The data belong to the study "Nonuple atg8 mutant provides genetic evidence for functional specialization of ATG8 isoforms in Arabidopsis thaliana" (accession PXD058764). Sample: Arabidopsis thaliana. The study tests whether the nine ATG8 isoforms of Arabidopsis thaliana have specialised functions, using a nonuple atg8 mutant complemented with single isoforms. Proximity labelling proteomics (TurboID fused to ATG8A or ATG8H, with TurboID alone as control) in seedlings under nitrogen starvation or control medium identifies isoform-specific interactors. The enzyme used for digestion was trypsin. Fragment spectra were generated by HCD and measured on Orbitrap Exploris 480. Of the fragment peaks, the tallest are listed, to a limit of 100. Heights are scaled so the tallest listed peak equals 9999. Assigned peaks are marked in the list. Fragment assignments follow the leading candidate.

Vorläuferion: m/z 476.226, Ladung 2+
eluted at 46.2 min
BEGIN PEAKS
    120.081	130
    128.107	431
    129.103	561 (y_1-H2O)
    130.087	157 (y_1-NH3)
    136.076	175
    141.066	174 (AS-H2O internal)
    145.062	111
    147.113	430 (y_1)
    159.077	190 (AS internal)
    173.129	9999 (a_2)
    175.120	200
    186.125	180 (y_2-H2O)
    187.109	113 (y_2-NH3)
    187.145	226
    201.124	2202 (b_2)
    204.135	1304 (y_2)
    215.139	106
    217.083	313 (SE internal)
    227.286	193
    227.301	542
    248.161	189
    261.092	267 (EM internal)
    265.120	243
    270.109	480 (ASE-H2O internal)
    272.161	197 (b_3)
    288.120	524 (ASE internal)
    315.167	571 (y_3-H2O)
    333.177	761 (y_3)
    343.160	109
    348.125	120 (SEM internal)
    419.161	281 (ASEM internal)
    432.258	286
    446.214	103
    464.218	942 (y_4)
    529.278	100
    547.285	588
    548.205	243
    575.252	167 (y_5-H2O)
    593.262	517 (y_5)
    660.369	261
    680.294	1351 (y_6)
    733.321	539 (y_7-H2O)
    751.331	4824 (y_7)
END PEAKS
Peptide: SIASEMEGK
P(correct): 99%
Also possible: none in contention
Mods: none; Molecular formula: C38H66N10O16S; Intensity explained: 87%; Bonds covered: 7 of 8; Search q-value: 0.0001; Neutral mass: 950.437 Da